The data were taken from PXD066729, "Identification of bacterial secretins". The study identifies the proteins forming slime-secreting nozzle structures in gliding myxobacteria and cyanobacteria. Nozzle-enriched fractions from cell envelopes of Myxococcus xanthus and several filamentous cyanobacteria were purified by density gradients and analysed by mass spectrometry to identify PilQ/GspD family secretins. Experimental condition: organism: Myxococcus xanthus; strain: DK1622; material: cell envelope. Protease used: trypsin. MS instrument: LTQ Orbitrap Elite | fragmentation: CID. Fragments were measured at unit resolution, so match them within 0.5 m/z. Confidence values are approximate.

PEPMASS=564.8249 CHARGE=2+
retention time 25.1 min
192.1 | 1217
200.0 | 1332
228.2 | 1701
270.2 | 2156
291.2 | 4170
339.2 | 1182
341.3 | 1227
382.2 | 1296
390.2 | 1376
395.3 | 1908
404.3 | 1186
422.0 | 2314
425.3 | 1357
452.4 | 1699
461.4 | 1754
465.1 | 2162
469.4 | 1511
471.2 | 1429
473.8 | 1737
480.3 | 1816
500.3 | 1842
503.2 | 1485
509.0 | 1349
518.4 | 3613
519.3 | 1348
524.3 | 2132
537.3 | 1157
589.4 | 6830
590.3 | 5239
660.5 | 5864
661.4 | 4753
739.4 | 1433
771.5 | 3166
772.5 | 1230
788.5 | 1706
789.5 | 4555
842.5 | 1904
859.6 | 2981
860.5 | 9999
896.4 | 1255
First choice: IGVAQAAQVGSK (high, 99%)
Modified residues: none
Molecular formula: C48H85N15O16
Explained intensity: 45%
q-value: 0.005
Order not shown by the fragments: I1-V3, G10-K12
Peak annotations:
ion	m/z
b3	270.2
y3	291.2
b4	341.3
y4	390.2
b5-NH3	452.4
b5	469.4
y5-H2O	500.3
y5	518.4
y5 M+1	519.3
y6	589.4
y7	660.5
b8	739.4
y8-NH3	771.5
y8-NH3 M+1	772.5
y8	788.5
y9-NH3	842.5
y9	859.6